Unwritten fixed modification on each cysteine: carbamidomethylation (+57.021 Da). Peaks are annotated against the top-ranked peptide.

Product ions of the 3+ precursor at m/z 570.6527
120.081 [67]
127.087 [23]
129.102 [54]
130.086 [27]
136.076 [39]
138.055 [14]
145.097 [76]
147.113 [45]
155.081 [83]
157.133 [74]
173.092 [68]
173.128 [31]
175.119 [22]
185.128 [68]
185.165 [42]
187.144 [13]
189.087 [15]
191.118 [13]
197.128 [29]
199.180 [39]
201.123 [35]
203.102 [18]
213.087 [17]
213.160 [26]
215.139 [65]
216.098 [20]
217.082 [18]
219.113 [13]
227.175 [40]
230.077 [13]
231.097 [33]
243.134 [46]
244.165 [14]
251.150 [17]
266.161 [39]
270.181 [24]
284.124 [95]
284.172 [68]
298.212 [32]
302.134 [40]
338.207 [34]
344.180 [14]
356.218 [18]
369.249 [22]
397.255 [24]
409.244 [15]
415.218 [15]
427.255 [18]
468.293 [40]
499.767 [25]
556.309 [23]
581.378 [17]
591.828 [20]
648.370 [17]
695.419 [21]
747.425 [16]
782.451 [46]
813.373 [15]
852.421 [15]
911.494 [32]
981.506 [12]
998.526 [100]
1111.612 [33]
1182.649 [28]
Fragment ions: 147.113 y1 | 284.172 y2 | 397.255 y3 | 468.293 y4 | 581.378 y5 | 695.419 y6 | 782.451 y7 | 911.494 y8 | 998.526 y9 | 499.767 y9++ | 1111.612 y10 | 556.309 y10++ | 1182.649 y11 | 591.828 y11++ | 648.370 y12++ | 173.092 b2 | 302.134 b3 | 415.218 b4 | 129.102 y1-H2O | 130.086 y1-NH3 | 266.161 y2-H2O | 981.506 y9-NH3 | 155.081 b2-H2O | 284.124 b3-H2O | 145.097 a2 | 157.133 int LA-CO | 173.128 int LS-CO | 185.128 int LA | 189.087 int SE-CO | 199.180 int IL-CO | 201.123 int LS | 203.102 int TE-CO | 213.087 int TE-H2O | 215.139 int EI-CO | 217.082 int SE | 227.175 int IL | 231.097 int TE | 243.134 int EI | 251.150 int IH | 298.212 int ILA | 338.207 int EIL-H2O | 344.180 int TEI | 356.218 int EIL | 427.255 int EILA
Candidate: ATEILALSESNLAIHK (99%)
Calculated monoisotopic mass: 1708.9359 Da
Precursor error: +0.2 ppm
Backbone bonds with an ion: 14 of 15
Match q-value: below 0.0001
Organism: Aliivibrio salmonicida
Measured neutral mass: 1708.936 Da
Residues the ladder does not order: A1-T2

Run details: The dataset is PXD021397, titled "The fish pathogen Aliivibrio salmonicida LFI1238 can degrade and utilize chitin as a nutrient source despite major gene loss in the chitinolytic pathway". The origin of the sample is Aliivibrio salmonicida LFI1238. The sample: strain: LFI1238; medium: minimal medium with 1% beta-chitin as sole carbon source; time: mid-exponential phase. Digestion enzyme: trypsin. Fragmentation by HCD; spectra measured on Q Exactive.